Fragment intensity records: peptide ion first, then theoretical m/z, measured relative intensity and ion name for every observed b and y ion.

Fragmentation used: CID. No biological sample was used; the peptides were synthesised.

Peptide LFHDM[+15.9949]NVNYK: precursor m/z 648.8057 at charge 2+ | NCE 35
310.1761 40 y2
398.2187 90 b3
424.2191 70 y3
513.2456 50 b4
518.7295 999 y8^2
523.2875 20 y4
575.7529 20 b9^2
592.2637 150 y9^2
637.3304 30 y5
774.3239 20 b6
784.3658 60 y6
873.3923 70 b7
899.3928 180 y7
987.4353 60 b8
1036.4517 70 y8
1150.4987 50 b9

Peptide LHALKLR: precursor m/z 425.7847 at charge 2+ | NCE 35
175.1190 50 y1
251.1503 569 b2
288.2030 50 y2
322.1874 160 b3
369.2427 659 y6^2
416.2980 230 y3
435.2714 20 b4
529.3820 210 y4
563.3664 10 b5
600.4191 999 y5
676.4504 30 b6
737.4781 10 y6

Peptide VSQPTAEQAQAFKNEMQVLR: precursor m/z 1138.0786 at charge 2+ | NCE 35
387.2714 30 y3
515.3300 30 y4
584.3038 20 b6
646.3705 130 y5
713.3464 40 b7
717.8798 20 y12^2
775.4131 100 y6
781.9090 50 y13^2
841.4050 40 b8
846.4303 30 y14^2
881.9489 100 y15^2
889.4560 310 y7
912.4421 60 b9
944.9465 20 b17^2
980.9991 999 y17^2
994.4807 40 b18^2
1017.5510 260 y8
1040.5007 30 b10
1045.0284 30 y18^2
1051.0228 20 b19^2
1088.5444 40 y19^2
1111.5378 80 b11
1164.6194 310 y9
1235.6565 270 y10
1258.6062 30 b12
1363.7151 200 y11
1434.7522 250 y12
1500.7441 30 b14
1562.8108 170 y13
1629.7867 60 b15
1691.8534 100 y14
1762.8905 50 y15
1863.9381 20 y16
1888.8857 10 b17
1960.9910 60 y17
1987.9542 20 b18

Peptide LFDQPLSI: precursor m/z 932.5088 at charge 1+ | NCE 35
261.1598 10 b2
332.2180 10 y3
376.1867 60 b3
429.2708 999 y4
504.2453 360 b4
557.3293 110 y5
601.2980 130 b5
672.3563 110 y6
714.3821 519 b6
801.4141 759 b7
819.4247 80 y7

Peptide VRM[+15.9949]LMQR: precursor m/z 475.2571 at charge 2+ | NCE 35
434.2180 999 y3
647.3367 999 b5
694.3375 999 y5
775.3953 500 b6

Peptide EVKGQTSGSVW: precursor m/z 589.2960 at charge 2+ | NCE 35
205.0972 589 y1
229.1183 40 b2
304.1656 200 y2
357.2133 40 b3
391.1976 30 y3
414.2347 40 b4
437.7169 40 b9^2
448.2191 120 y4
475.2405 40 y9^2
487.2511 110 b10^2
524.7747 140 y10^2
535.2511 220 y5
542.2933 150 b5
636.2988 190 y6
643.3409 110 b6
730.3730 60 b7
764.3574 20 y7
787.3945 30 b8
821.3788 200 y8
874.4265 180 b9
949.4738 170 y9
973.4949 999 b10

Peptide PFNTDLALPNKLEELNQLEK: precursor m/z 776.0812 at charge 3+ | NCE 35
245.1284 40 b2
276.1554 10 y2
359.1714 60 b3
389.2395 20 y3
460.2191 40 b4
517.2980 20 y4
558.3008 40 y9^2
575.2460 130 b5
622.3483 20 y10^2
631.3409 90 y5
662.8666 30 b12^2
679.3698 10 y11^2
688.3301 60 b6
727.8961 739 y12^2
744.4250 110 y6
759.3672 90 b7
784.4381 110 y13^2
791.9092 30 b14^2
819.9567 260 y14^2
848.4512 10 b15^2
872.4512 150 b8
873.4677 210 y7
876.4987 390 y15^2
905.4727 20 b16^2
934.0122 260 y16^2
969.5040 40 b9
984.5360 310 y17^2
1002.5102 210 y8
1026.0441 30 b18^2
1041.5575 999 y18^2
1090.5653 60 b19^2
1115.5942 370 y9
1211.6418 20 b11
1243.6892 20 y10
1454.7849 70 y12

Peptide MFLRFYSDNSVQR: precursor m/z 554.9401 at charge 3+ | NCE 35
175.1190 50 y1
201.6266 10 y3^2
245.1426 10 y4^2
274.6543 10 b4^2
279.1162 240 b2
302.1641 30 y5^2
303.1775 170 y2
348.1885 10 b5^2
359.6776 30 y6^2
392.2002 80 b3
402.2459 300 y3
403.1936 120 y7^2
429.7202 250 b6^2
473.2362 110 b7^2
484.7253 40 y8^2
489.2780 240 y4
530.7497 300 b8^2
548.3013 80 b4
587.7711 150 b9^2
603.3209 210 y5
631.2872 290 b10^2
636.3100 150 y10^2
680.8214 50 b11^2
692.8521 879 y11^2
695.3698 50 b5
718.3478 110 y6
744.8506 70 b12^2
766.3862 999 y12^2
805.3799 230 y7
858.4331 120 b6
945.4651 60 b7
1060.4921 30 b8
1174.5350 10 b9

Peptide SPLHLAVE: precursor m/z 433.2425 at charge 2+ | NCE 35
148.0604 380 y1
185.0921 30 b2
247.1288 260 y2
284.6581 20 y5^2
310.1818 30 b6^2
318.1660 60 y3
359.7159 270 b7^2
389.7265 80 y7^2
548.3191 50 b5
568.3090 20 y5
619.3562 390 b6
681.3930 40 y6
718.4246 999 b7

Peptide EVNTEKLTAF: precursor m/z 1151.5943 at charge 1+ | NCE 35
444.2089 20 b4
573.2515 160 b5
579.3501 130 y5
701.3464 50 b6
708.3926 30 y6
809.4404 30 y7
814.4305 539 b7
915.4782 440 b8
923.4833 80 y8
986.5153 999 b9
1022.5517 20 y9

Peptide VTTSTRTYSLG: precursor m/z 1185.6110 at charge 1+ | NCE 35
540.2664 70 y5
646.3519 529 b6
696.3675 150 y6
747.3995 130 b7
797.4152 170 y7
884.4472 100 y8
910.4629 160 b8
985.4949 150 y9
997.4949 260 b9
1086.5426 30 y10
1110.5790 999 b10